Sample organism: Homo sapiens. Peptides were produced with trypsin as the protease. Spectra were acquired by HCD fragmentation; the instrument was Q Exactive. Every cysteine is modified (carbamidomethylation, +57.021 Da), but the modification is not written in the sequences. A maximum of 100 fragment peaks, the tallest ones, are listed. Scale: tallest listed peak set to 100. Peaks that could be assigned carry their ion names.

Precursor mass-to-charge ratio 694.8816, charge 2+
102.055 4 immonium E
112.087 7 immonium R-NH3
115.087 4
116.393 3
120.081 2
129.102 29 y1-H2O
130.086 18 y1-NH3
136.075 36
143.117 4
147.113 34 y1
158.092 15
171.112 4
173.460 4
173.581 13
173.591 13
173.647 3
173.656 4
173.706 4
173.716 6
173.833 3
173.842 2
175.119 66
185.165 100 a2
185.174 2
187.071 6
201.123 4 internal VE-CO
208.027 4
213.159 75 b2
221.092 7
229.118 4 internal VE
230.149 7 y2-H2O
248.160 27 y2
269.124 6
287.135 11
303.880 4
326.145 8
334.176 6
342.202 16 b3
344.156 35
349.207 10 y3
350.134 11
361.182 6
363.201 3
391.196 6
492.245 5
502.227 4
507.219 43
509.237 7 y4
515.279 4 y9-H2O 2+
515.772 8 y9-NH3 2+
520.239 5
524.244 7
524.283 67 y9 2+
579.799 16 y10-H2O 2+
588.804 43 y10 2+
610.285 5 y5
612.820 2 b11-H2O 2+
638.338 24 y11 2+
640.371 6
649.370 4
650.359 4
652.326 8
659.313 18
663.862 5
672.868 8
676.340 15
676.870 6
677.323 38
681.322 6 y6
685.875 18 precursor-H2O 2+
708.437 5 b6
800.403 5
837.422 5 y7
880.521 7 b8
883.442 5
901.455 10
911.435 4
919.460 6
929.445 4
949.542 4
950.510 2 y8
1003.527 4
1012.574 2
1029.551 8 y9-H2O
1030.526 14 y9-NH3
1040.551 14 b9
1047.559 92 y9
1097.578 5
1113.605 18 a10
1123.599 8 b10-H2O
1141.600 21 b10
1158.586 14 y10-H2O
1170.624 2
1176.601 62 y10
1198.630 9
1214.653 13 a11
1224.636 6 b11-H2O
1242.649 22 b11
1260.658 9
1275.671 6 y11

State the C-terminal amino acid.
Lysine, K.

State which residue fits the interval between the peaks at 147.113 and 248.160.
The residue mass of threonine (T) is 101.048, which matches the gap of 101.047.

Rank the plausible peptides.
LVEPLRATCTTK, probability 99%

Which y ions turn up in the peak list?
y1, y2, y3, y4, y5, y6, y7, y8, y9, y10 and y11.

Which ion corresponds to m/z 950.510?
The peak at m/z 950.510 is the ion y8, which here means the last 8 residues (LRATCTTK), charge 1+.